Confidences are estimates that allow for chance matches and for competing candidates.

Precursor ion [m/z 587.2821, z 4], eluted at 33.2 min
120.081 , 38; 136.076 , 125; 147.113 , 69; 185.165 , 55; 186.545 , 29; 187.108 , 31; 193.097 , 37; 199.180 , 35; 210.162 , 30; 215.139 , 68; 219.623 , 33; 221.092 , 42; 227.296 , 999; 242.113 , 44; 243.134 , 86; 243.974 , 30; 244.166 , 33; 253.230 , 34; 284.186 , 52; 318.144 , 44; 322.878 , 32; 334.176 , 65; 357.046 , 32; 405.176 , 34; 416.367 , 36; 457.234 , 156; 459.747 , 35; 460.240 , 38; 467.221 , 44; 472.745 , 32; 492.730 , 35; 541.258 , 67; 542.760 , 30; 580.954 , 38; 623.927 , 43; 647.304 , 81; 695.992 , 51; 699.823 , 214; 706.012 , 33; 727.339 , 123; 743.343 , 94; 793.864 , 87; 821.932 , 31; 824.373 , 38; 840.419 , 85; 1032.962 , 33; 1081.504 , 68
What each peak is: y1+ 147.113; y4+ 460.240; y8++ 492.730; y9+ 1081.504; y9++ 541.258; y12++ 699.823; y13++ 743.343; b2+ 243.134; b6+ 647.304; a2+ 215.139; int(SPG) 242.113; int(PGY) 318.144; int(GYL) 334.176; int(SPGY) 405.176; immonium Y 136.076
Assignment: IESPGYLTSPGYPHSYHPSEK
Assignment confidence: high
Formula: C107H152N26O34; Monoisotopic mass: 2345.0964 Da; Bonds covered: 8 of 20; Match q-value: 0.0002; Organism: Homo sapiens; Residues the ladder does not order: I1-E2, S3-Y6, L7-T8, P10-Y12, H14-H17, P18-E20

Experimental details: The sample was taken from Homo sapiens. The digesting enzyme was trypsin. Peptides were fragmented with HCD and the spectra were recorded on Orbitrap Exploris 480.